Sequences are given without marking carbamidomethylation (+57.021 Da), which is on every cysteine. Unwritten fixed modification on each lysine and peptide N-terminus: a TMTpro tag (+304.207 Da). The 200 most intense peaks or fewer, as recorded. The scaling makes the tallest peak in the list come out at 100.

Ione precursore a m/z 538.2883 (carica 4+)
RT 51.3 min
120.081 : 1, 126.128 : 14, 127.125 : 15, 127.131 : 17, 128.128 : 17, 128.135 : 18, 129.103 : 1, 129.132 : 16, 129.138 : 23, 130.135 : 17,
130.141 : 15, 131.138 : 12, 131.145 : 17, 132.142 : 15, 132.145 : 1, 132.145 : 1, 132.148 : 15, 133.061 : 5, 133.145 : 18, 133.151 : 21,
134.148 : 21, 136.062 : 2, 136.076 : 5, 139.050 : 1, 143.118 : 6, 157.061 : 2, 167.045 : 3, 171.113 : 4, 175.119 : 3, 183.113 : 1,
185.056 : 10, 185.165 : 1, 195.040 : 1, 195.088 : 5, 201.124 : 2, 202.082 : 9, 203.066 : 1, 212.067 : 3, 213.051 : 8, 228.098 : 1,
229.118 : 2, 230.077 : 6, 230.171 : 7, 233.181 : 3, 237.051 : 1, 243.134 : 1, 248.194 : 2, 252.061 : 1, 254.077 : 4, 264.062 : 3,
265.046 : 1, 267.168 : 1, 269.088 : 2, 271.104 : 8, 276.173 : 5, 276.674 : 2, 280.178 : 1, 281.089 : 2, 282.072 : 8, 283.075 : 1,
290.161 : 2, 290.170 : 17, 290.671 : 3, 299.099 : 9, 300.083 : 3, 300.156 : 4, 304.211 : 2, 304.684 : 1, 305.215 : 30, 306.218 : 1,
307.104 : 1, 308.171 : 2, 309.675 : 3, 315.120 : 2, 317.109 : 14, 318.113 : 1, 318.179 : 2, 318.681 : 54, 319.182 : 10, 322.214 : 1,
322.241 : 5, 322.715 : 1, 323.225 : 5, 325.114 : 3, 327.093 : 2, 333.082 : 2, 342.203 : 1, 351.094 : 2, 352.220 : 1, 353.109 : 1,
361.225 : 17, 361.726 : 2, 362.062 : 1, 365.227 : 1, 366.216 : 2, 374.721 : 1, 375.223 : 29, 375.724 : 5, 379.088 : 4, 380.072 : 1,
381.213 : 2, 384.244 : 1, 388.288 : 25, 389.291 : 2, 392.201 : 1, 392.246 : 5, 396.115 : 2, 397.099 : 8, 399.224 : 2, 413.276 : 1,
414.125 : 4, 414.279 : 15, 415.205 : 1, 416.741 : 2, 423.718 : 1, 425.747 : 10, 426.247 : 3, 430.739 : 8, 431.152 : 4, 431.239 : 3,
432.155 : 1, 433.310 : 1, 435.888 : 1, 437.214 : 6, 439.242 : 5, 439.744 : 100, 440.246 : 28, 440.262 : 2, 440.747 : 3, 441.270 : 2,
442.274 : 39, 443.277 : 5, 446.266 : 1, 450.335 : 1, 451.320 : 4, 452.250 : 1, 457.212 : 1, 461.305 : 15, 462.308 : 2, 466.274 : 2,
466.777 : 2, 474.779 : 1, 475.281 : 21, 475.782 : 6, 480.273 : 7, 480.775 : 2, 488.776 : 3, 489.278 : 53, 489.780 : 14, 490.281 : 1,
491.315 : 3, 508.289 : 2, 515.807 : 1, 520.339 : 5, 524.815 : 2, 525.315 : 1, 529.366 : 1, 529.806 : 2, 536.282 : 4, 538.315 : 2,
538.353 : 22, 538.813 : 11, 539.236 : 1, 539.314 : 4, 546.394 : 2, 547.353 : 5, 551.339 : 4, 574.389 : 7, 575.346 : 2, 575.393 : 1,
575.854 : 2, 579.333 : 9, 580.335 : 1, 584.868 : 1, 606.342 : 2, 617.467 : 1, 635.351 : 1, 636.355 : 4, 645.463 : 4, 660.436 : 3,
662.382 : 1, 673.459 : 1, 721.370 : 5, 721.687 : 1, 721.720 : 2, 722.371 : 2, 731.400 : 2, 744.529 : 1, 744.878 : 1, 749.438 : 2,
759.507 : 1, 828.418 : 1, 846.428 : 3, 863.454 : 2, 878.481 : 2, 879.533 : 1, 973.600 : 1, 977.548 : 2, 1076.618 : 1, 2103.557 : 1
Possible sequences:
#1 HHGLEVVIKNDS(+79.97)N, 0.99
Molecular formula: C78[13C]14H151N22[15N]4O30P
Intensity explained: 67%
Bonds covered: 7 of 12
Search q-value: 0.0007
Protein: Upstream stimulatory factor 1 (Usf1, Q61069)
Precursor neutral mass: 2149.124 Da
Fragment assignments:
* 442.274 = b1
* 579.333 = b2
* 290.170 = b2 2+
* 636.355 = b3
* 318.681 = b3 2+
* 749.438 = b4
* 375.223 = b4 2+
* 878.481 = b5
* 439.744 = b5 2+
* 977.548 = b6
* 489.278 = b6 2+
* 1076.618 = b7
* 202.082 = y2-H3PO4
* 317.109 = y3-H3PO4
* 431.152 = y4-H3PO4
* 863.454 = y5-H3PO4
* 488.776 = y6-H3PO4 2+
* 846.428 = y12-NH3 2+
* 309.675 = b3-H2O 2+
* 366.216 = b4-H2O 2+
* 430.739 = b5-H2O 2+
* 480.273 = b6-H2O 2+
* 529.806 = b7-H2O 2+
* 414.279 = a1
* 551.339 = a2
* 143.118 = internal-GL-CO
* 171.113 = internal-GL
* 195.088 = internal-HG
* 201.124 = internal-EV-CO
* 229.118 = internal-EV
* 230.077 = internal-ND
* 243.134 = internal-LE
* 300.156 = internal-GLE
* 308.171 = internal-HGL
* 342.203 = internal-LEV
* 399.224 = internal-GLEV
* 437.214 = internal-HGLE
* 441.270 = internal-LEVV
* 546.394 = internal-IK
* 547.353 = internal-KN
* 645.463 = internal-VIK
* 660.436 = internal-IKN
* 662.382 = internal-KND
* 744.529 = internal-VVIK
* 759.507 = internal-VIKN
* 305.215 = cleaved tag
* 126.128 = reporter ion
* 127.125 = reporter ion
* 127.131 = reporter ion
* 128.128 = reporter ion
* 128.135 = reporter ion
* 129.132 = reporter ion
* 129.138 = reporter ion
* 130.135 = reporter ion
* 130.141 = reporter ion
* 131.138 = reporter ion
* 131.145 = reporter ion
* 132.142 = reporter ion
* 132.145 = reporter ion
* 132.145 = reporter ion
* 132.148 = reporter ion
* 133.145 = reporter ion
* 133.151 = reporter ion
* 134.148 = reporter ion
* 290.671 = b2 2+ isotope
* 306.218 = cleaved tag isotope
* 318.113 = y3-H3PO4 isotope
* 319.182 = b3 2+ isotope
* 375.724 = b4 2+ isotope
* 431.239 = b5-H2O 2+ isotope
* 432.155 = y4-H3PO4 isotope
* 440.246 = b5 2+ isotope
* 440.747 = b5 2+ 2nd isotope
* 443.277 = b1 isotope
* 480.775 = b6-H2O 2+ isotope
* 489.780 = b6 2+ isotope
* 490.281 = b6 2+ 2nd isotope
* 580.335 = b2 isotope

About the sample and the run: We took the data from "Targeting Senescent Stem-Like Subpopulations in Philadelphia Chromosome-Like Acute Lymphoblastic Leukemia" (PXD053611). Taxon: Mus musculus. The sample: run type: fraction series; material: leukemia cells from xenograft; health: CRLF2-rearranged Ph-like B-cell acute lymphoblastic leukemia; treatment: ruxolitinib in vivo; extract: TiO2 phosphopeptide enrichment; mixed channels: ruxolitinib 0, 3, 7, 28, 56 days in two xenograft models; fraction: 5. Protein digestion was performed with trypsin. MS/MS on Q Exactive HF, fragmentation by HCD.